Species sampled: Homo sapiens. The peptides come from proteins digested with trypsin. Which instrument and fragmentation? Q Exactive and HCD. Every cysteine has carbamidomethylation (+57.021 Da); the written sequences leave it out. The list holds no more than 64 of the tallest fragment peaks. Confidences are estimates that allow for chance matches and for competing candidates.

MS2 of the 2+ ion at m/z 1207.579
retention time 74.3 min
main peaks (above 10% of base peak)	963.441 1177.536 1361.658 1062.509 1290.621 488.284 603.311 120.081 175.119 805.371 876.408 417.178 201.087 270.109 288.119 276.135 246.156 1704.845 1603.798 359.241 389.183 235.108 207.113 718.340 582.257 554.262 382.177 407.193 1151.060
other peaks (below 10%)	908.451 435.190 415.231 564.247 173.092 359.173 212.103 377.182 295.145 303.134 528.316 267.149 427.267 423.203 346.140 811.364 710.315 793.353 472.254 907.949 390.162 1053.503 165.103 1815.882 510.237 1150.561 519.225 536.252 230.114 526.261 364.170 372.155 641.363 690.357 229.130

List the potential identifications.
AESFFQTK[GG]ALDVSASDDEIAR
Match confidence: 99%
Also possible: none found

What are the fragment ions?
963.44: y9+
1177.54: y11+
1361.66: y13+
1062.51: y10+
1290.62: y12+
488.28: y4+
603.31: y5+
120.08: Imm-F
175.12: y1+
805.37: y7+
876.41: y8+
417.18: b4-H2O+
201.09: b2+
270.11: b3-H2O+
288.12: b3+
276.14: int FQ
246.16: y2+
1704.85: y15+
1603.80: y14+
359.24: y3+
235.11: int SF
207.11: int SF-CO
718.34: y6+
582.26: b5+
554.26: a5+
382.18: int SFF
407.19: a4+
908.45: y16-NH3++
435.19: b4+
415.23: int TK[GG]A
564.25: b5-H2O+
173.09: a2+
359.17: int FQT-H2O
212.10: int QT-H2O
377.18: int FQT
295.15: int FF
528.32: int TK[GG]AL
267.15: int FF-CO
427.27: int K[GG]AL
423.20: int FFQ
811.36: b7+
710.32: b6+
793.35: b7-H2O+
472.25: int QTK[GG]
907.95: y16-H2O++
1053.50: b8+
1815.88: y16-NH3+
510.24: int SFFQ
230.11: int QT
229.13: y2-NH3+

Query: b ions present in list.
b2, b3, b4, b5, b6, b7 and b8.

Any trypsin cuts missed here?
No, none.

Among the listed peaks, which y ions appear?
y1, y2, y3, y4, y5, y6, y7, y8, y9, y10, y11, y12, y13, y14 and y15.